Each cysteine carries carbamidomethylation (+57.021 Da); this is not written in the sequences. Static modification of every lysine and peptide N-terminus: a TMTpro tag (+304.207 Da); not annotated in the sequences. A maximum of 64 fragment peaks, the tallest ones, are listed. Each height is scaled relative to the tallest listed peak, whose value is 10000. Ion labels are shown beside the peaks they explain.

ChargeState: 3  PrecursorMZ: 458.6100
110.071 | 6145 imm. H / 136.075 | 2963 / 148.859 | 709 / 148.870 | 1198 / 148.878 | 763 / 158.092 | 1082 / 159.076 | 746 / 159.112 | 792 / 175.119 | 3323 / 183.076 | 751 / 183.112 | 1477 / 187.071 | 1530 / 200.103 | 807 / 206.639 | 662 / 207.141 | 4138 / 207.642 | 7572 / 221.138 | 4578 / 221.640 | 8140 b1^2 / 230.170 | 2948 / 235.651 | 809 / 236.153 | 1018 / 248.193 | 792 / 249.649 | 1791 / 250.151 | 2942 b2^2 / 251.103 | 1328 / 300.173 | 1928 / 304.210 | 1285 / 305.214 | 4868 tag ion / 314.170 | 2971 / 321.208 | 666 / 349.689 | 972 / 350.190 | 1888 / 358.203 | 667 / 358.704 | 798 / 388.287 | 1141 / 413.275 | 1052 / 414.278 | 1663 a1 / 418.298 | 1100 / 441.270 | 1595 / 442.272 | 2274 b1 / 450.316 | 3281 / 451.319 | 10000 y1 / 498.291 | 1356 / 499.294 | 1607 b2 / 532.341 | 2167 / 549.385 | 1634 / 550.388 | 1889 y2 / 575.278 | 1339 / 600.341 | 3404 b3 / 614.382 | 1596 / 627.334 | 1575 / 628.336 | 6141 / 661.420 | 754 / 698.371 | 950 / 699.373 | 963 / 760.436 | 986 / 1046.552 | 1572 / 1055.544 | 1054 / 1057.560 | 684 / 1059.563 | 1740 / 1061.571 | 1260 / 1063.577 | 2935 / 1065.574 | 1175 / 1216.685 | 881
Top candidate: HGTHSVK
Chance of being right: 0.80
Close rivals: anything else (0.20)

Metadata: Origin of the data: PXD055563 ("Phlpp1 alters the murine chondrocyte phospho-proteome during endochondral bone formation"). Organism: Mus musculus. Conditions of this sample: material: chondrocytes; extract: total protein (unenriched); fraction: 01. Cleaved with trypsin. Measurements were performed with Orbitrap Fusion Lumos as the instrument.